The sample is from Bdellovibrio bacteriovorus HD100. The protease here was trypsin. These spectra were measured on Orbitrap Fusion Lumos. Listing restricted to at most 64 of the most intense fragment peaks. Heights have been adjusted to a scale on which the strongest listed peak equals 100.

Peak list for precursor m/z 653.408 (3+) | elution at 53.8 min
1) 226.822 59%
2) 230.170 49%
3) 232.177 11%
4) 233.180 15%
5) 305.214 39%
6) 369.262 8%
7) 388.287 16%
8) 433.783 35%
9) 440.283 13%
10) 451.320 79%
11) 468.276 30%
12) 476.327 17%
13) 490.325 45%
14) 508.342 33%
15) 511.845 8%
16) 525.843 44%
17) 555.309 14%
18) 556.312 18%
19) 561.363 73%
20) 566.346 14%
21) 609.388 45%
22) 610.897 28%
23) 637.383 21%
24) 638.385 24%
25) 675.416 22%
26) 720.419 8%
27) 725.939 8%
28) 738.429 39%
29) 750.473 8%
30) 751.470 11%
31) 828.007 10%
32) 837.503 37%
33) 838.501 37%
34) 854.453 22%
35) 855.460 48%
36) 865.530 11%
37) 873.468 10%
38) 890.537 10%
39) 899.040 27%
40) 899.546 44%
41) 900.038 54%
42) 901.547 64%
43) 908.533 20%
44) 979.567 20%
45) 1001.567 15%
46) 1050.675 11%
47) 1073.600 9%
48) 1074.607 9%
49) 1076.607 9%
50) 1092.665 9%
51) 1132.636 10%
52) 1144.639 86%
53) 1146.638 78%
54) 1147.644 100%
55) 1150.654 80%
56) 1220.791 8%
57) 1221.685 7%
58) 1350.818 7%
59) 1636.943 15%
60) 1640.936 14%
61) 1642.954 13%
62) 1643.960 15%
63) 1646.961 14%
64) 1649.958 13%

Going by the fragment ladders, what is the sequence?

A neutral mass of 1957.202 Da follows from the precursor at m/z 653.408 with charge 3+.

y series from the C-terminal end, starting value H2O + H+ (19.018):
y1 451.320: +432.302 = K(+304.21)
y2 508.342: +57.022 = G
y3 609.388: +101.046 = T
y4 738.429: +129.041 = E
y5 837.503: +99.074 = V
y6 908.533: +71.030 = A
y7 979.567: +71.034 = A
y8 1092.665: +113.098 = L/I
From the last y ion to the intact peptide (MH+): 865.54 = possibly E + K(+304.21), after taking off the terminal +304.21

b series | from N-terminus | start H+ (1.007):
b(n) 1050.675: +1049.668 = a gap, left open
b(n) 1220.791: +170.116 = possibly A + V, or G + L/I

Partial sequence: {865.54}LAAVETGK(+304.21). L stands for leucine or isoleucine, which have the same mass.

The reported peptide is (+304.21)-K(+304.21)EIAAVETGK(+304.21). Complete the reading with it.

Gap 865.54 -> (+304.21)-K(+304.21)E (865.552)
Calculated mass 1957.203 Da; observed 1957.202 Da.

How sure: almost certain, 99%
Assigned peaks: 451.320 y1, 508.342 y2, 609.388 y3, 738.429 y4, 837.503 y5, 908.533 y6, 979.567 y7, 1092.665 y8, 1221.685 y9, 369.262 b1++, 433.783 b2++, 490.325 b3++, 1050.675 b4, 525.843 b4++, 561.363 b5++, 1220.791 b6, 610.897 b6++, 675.416 b7++, 725.939 b8++, 720.419 y4-H2O, 890.537 y6-H2O, 305.214 whole tag, 838.501 y5 isotope